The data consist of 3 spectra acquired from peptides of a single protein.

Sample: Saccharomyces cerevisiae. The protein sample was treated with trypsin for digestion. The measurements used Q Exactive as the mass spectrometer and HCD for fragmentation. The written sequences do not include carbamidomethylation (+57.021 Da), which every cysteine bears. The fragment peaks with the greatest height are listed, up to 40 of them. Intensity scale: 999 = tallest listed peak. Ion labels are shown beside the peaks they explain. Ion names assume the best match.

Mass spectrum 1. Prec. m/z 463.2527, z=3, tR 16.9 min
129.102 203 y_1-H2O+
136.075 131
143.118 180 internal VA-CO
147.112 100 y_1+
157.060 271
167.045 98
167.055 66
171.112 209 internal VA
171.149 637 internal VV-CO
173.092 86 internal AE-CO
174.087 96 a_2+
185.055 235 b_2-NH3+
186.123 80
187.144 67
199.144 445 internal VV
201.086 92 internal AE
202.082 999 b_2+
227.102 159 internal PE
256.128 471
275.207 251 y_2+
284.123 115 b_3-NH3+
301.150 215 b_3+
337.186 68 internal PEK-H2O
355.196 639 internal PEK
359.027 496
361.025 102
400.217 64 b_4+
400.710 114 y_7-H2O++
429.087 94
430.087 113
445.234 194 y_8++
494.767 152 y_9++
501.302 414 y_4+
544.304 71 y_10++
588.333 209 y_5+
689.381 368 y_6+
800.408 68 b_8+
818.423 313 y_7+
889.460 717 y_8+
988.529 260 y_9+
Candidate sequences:
* SNVVVAETSPEKK 99%

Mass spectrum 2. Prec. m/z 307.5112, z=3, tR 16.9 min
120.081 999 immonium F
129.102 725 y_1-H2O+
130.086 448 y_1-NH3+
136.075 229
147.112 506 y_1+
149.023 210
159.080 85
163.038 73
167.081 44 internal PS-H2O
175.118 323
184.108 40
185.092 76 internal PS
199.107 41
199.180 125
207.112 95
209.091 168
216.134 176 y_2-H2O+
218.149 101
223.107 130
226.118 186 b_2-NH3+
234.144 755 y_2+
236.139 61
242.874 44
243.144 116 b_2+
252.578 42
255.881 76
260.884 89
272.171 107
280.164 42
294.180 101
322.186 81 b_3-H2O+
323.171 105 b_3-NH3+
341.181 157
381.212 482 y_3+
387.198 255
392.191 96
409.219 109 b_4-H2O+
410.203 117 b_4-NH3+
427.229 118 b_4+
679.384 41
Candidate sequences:
* NKPSLFSK 99%

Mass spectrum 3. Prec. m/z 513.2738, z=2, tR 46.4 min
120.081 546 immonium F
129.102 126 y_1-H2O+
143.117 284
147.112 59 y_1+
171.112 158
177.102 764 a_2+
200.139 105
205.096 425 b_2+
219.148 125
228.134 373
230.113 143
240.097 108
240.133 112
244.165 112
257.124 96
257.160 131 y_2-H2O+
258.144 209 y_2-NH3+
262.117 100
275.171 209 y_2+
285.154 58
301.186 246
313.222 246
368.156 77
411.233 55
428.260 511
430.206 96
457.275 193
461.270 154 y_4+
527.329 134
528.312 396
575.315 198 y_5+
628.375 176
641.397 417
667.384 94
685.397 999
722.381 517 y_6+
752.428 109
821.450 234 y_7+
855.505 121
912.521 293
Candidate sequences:
* GFVFNSVQK 99%

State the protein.
Nucleoporin NUP60 (NUP60, P39705).

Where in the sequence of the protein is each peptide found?
NKPSLFSK (28-35), SNVVVAETSPEKK (374-386), GFVFNSVQK (468-476).

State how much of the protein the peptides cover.
They account for 30 of the protein's 539 residues (6%).